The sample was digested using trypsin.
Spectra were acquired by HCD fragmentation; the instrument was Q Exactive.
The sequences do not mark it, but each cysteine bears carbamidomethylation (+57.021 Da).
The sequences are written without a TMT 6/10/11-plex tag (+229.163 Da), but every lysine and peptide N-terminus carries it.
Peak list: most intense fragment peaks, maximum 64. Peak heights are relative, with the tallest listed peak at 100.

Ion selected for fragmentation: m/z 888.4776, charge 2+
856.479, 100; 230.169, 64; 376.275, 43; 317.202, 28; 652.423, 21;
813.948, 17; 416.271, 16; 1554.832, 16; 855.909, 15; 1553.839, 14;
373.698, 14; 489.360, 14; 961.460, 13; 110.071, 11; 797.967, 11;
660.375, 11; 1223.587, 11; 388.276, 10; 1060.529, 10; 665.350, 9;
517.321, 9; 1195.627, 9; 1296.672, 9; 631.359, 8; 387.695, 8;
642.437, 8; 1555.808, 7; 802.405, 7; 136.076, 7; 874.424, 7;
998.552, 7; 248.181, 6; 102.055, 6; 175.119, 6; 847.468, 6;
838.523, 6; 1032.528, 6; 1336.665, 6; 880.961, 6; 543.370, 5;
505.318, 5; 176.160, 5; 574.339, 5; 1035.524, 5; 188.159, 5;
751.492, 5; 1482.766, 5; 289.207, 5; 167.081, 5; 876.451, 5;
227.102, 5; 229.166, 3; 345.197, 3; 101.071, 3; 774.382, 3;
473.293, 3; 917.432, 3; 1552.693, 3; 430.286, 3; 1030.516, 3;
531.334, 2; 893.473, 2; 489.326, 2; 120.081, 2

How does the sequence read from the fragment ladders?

With m/z 888.4776 and charge 2+, the precursor has a neutral mass of 1774.941 Da.

Stepping through the y ions from the C-terminus, beginning from water plus a proton (19.018):
y1 376.275: +357.257 = K(+229.16)
y2 489.360: +113.085 = L/I
y3 652.423: +163.063 = Y
y4 751.492: +99.069 = V
y5 838.523: +87.031 = S
y6 998.552: +160.029 = C(+57.02)
From the end of the y ladder to the whole peptide (MH+): 777.40 = a gap, left open

b series, read from the N-terminus, starting from a proton (1.007):
b1 317.202: +316.195 = S with the terminal +229.16
b2 416.271: +99.069 = V
b3 517.321: +101.050 = T
b4 574.339: +57.018 = G
b5 631.359: +57.020 = G

Between the cleavages of b 631.359 and y 998.552, by the precursor mass: 147.04 = M(+15.99)

The peptide comes out as SVTGGM[+15.9949]CSVYLK, calculated mass 1774.936 Da. The mass differences alone cannot distinguish L from I.

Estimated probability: 99%
Peak assignments: y(1) at 376.275; y(2) at 489.360; y(3) at 652.423; y(4) at 751.492; y(5) at 838.523; y(6) at 998.552; b(1) at 317.202; b(2) at 416.271; b(3) at 517.321; b(4) at 574.339; b(5) at 631.359; y(9)-CH4SO at 1195.627; b(7)-CH4SO at 874.424; b(8)-CH4SO at 961.460; b(9)-CH4SO at 1060.529; b(10)-CH4SO at 1223.587; a(1) at 289.207; a(2) at 388.276; a(3) at 489.326; parent-CH4SO++ at 856.479; immonium Y at 136.076; whole tag at 230.169